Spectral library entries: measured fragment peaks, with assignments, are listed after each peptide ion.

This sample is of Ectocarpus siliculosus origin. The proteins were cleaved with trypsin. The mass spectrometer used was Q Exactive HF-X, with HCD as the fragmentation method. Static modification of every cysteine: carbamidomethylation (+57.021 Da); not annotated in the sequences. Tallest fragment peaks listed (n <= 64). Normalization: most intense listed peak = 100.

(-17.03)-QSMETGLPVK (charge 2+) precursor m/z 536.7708
81.071 18
84.045 7 a1
84.081 25 immonium K-NH3
86.097 32 immonium L/I
102.055 14 immonium E
102.092 8
104.053 32 immonium M
120.081 18
123.117 73
126.055 5
129.102 23 y1-H2O
130.086 11 y1-NH3
136.076 16
143.094 27
145.050 10
147.113 27 y1
149.045 14
166.159 8
167.056 25
169.134 7
184.133 21
197.128 7
202.108 100
210.026 8
213.087 6
216.123 16
223.063 7
227.140 6
233.128 9
239.095 7
245.150 13
261.090 11
281.051 19
284.186 28
284.518 7
284.684 40
299.062 100
312.102 12 b3-H2O
324.217 5
325.723 11
330.111 11 b3
343.234 42 y3
344.977 8
359.027 12
367.259 7
378.910 8
384.737 14
406.256 6
415.036 28
425.775 9
426.273 10
485.287 26
487.690 7
503.109 5
513.340 13 y5
526.327 10
567.368 7
599.213 6 b6-H2O
614.388 17 y6
685.393 6
714.261 7
743.430 6 y7
768.462 7
974.375 6
Probability correct: 99%

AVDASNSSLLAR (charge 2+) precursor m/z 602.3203
84.045 6
84.081 26
86.097 67 immonium L/I
101.072 7
102.055 6
110.072 11
120.081 20
129.103 71
130.087 11
131.082 14 int AS-CO
136.076 30
143.118 100 a2
145.098 7
147.113 32
159.077 21 int AS
171.113 52 b2
173.093 7
173.129 6 int SL-CO
175.119 32 y1
185.165 6
187.072 9 int DA
193.098 5
199.109 9
201.124 16 int SL
210.025 14
215.104 6 int VD
227.104 5
227.176 5 int LL
229.118 12
239.041 11
240.135 7
242.187 5
244.130 5
246.156 12 y2
258.146 8 a3
260.197 24
272.124 11
286.140 40 b3
328.096 6
342.204 40
346.107 8
357.179 7 b4
359.241 8 y3
373.281 15
374.286 19
445.225 9
456.290 6
489.313 7
559.362 12 y5
593.817 10
646.393 17 y6
685.353 9
743.453 6
760.432 23 y7
761.424 7
770.492 20
830.439 6 y8-NH3
847.463 42 y8
877.477 7
889.449 10
890.429 5
918.503 26 y9
975.547 7
1033.528 63 y10
Probability correct: 99%